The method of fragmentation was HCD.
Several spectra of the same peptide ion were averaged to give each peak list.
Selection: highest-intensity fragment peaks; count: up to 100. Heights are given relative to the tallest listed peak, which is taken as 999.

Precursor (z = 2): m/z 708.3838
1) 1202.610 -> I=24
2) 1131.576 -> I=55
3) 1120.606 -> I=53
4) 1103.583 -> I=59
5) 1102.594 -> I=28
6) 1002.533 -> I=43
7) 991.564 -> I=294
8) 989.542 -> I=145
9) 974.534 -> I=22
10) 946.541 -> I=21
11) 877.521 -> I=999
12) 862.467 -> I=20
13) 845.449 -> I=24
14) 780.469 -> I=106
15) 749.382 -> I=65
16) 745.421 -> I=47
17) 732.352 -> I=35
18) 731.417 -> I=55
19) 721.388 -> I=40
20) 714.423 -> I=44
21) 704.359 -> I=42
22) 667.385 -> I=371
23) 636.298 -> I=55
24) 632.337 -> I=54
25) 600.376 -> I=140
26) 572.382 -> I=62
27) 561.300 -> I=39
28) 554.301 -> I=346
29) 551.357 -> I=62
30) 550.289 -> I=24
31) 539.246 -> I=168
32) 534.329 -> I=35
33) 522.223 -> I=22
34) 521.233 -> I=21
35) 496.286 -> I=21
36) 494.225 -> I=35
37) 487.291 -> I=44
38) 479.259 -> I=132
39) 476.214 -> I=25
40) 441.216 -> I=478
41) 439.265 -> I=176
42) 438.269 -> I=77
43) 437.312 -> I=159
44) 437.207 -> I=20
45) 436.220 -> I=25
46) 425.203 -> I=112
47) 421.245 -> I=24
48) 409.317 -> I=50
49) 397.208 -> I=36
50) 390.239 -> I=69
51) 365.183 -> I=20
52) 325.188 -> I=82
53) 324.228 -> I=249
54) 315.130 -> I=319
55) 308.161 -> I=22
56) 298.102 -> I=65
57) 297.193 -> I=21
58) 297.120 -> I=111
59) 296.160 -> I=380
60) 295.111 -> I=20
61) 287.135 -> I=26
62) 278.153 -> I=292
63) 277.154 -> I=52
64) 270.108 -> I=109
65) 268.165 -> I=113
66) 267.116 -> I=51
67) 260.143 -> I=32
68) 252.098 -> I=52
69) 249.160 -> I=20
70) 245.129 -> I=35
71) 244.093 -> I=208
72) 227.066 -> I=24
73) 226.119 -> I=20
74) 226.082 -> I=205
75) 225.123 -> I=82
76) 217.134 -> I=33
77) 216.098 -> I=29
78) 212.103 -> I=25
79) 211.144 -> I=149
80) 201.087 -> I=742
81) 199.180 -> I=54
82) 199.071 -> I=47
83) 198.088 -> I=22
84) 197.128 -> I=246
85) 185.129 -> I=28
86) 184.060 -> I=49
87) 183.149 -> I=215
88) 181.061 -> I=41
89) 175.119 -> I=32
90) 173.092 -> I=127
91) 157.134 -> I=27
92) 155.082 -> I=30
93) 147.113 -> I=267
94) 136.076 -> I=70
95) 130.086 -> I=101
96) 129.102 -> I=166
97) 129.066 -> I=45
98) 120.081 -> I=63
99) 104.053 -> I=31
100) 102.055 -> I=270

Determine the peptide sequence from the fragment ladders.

A precursor at m/z 708.3838 with charge 2+ means a neutral mass of 1414.753 Da.

y series | from C-terminus | start H2O + H+ (19.018):
y1 147.113: +128.095 = K
y2 278.153: +131.040 = M
y3 441.216: +163.063 = Y
y4 554.301: +113.085 = L/I
y5 667.385: +113.084 = L/I
y6 780.469: +113.084 = L/I
y7 877.521: +97.052 = P
y8 991.564: +114.043 = N
y9 1120.606: +129.042 = E
From the last y ion to the whole peptide (MH+): 295.15 = a stretch that the mass alone does not identify

b ions read from the N-terminal end; the starting point is a proton (1.007):
b? 225.123: +224.116 = a stretch that the mass alone does not identify
b? 296.160: +71.037 = A
b? 425.203: +129.043 = E
b? 539.246: +114.043 = N
b? 636.298: +97.052 = P
b? 749.382: +113.084 = L/I
b? 862.467: +113.085 = L/I

From these steps alone: [224.116 Da]AENPLLLYMK. I and L are not distinguished.

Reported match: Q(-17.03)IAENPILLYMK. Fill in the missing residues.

Q(-17.03)I weighs 224.116, for the gap of 224.116.
The whole peptide comes to 1414.753 Da, against 1414.753 measured.

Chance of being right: 0.99
Matched peaks: 102.055 is E immonium, 104.053 is M immonium, 129.102 is y1-H2O, 130.086 is y1-NH3, 136.076 is Y immonium, 147.113 is y1, 157.134 is int. IA-CO, 173.092 is int. AE-CO, 183.149 is int. PI-CO, 185.129 is int. IA, 197.128 is a2, 201.087 is int. AE, 211.144 is int. PI, 212.103 is int. NP, 216.098 is int. EN-CO, 225.123 is b2, 226.082 is int. EN-H2O, 244.093 is int. EN, 249.160 is int. LY-CO, 260.143 is y2-H2O, 267.116 is int. YM-CO, 268.165 is a3, 277.154 is int. LY, 278.153 is y2, 295.111 is int. YM, 296.160 is b3, 297.120 is int. AEN-H2O, 315.130 is int. AEN, 324.228 is int. PIL, 325.188 is int. NPI, 390.239 is int. LLY, 397.208 is a4, 425.203 is b4, 437.312 is int. PILL, 438.269 is int. NPIL, 439.265 is y7++, 441.216 is y3, 496.286 is y8++, 521.233 is b5-H2O, 522.223 is b5-NH3, 539.246 is b5, 554.301 is y4, 600.376 is int. PILLY, 636.298 is b6, 667.385 is y5, 721.388 is a7, 731.417 is int. PILLYM, 732.352 is b7-NH3, 749.382 is b7, 780.469 is y6, 862.467 is b8, 877.521 is y7, 974.534 is y8-NH3, 991.564 is y8, 1102.594 is y9-H2O, 1103.583 is y9-NH3, 1120.606 is y9